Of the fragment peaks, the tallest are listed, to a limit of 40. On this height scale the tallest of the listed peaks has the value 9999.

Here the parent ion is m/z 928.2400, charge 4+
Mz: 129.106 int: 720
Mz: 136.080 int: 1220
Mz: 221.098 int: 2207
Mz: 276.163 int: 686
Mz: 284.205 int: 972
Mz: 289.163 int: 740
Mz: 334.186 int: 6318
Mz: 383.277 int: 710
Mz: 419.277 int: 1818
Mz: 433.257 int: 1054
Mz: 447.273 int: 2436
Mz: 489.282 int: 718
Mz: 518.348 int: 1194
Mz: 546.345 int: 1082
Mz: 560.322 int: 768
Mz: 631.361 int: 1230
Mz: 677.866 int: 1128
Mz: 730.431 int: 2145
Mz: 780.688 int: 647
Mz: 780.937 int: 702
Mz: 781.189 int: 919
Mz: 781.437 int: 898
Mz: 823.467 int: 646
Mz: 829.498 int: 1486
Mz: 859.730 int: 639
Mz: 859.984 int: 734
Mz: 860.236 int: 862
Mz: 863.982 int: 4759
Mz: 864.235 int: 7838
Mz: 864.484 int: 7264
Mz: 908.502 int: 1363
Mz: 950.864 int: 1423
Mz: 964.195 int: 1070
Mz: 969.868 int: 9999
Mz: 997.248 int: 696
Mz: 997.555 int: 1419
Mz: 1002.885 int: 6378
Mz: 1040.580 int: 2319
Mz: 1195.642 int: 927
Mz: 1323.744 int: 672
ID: EKYGLLVGGAASHRYDLGGLVMVKDNHVVAAGGVEK (50%)
Peak annotations: no ion series assigned

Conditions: The specimen is from Homo sapiens. The peptide ions were fragmented by HCD.